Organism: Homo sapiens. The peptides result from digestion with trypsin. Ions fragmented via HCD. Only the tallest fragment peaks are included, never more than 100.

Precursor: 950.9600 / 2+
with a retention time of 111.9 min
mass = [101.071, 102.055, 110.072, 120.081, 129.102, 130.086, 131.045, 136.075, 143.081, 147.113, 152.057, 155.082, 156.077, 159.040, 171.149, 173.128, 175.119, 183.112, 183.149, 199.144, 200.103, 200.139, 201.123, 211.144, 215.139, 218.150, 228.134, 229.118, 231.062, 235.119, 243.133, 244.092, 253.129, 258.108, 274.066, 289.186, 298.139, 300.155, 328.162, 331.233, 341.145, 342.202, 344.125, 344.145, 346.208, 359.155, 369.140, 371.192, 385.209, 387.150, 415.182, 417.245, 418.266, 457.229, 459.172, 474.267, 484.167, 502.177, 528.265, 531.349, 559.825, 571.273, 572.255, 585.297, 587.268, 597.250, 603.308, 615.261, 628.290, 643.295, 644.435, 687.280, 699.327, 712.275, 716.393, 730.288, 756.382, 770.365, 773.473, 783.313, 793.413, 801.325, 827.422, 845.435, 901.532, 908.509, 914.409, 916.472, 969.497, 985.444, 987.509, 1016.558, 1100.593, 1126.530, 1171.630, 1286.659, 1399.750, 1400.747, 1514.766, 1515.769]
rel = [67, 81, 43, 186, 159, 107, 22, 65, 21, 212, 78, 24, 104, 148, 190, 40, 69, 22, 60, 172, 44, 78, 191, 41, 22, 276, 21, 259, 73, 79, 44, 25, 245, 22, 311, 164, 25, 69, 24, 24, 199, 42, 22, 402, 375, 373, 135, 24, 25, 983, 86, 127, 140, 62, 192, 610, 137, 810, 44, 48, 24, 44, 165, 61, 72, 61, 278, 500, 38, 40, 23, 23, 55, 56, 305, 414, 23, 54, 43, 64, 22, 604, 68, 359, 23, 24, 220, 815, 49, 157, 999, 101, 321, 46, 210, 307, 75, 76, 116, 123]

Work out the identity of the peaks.
  147.113 y1 +K
  218.150 y2 +A
  289.186 y3 +A
  346.208 y4 +G
  417.245 y5 +A
  474.267 y6 +G
  603.308 y7 +E
  716.393 y8 +I
  845.435 y9 +E
  916.472 y10 +A
  987.509 y11 +A
  1100.593 y12 +L
  1171.630 y13 +A
  1286.659 y14 +D
  1399.750 y15 +L
  1514.766 y16 +D
  159.040 b1 +[Carbamyl]-D
  274.066 b2 +D
  387.150 b3 +I
  502.177 b4 +D
  615.261 b5 +L
  730.288 b6 +D
  801.325 b7 +A
  914.409 b8 +L
  985.444 b9 +A
  129.102 y1-H2O
  130.086 y1-NH3
  200.139 y2-H2O
  201.123 y2-NH3
  585.297 y7-H2O
  827.422 y9-H2O
  969.497 y11-H2O
  369.140 b3-H2O
  484.167 b4-H2O
  597.250 b5-H2O
  712.275 b6-H2O
  783.313 b7-H2O
  131.045 a1
  359.155 a3
  587.268 a5
  143.081 internal-AA
  200.103 internal-AGA
  215.139 internal-EI-CO
  229.118 internal-DI
  243.133 internal-EI
  258.108 internal-EGA
  300.155 internal-LDA
  342.202 internal-IDL
  344.145 internal-DID
  371.192 internal-DALA
  385.209 internal-LAAE
  415.182 internal-DLDA
  457.229 internal-DIDL
  102.055 Imm-E
  1400.747 y15 isotope
  1515.769 y16 isotope

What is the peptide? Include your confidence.
[Carbamyl]-DDIDLDALAAEIEGAGAAK - 99%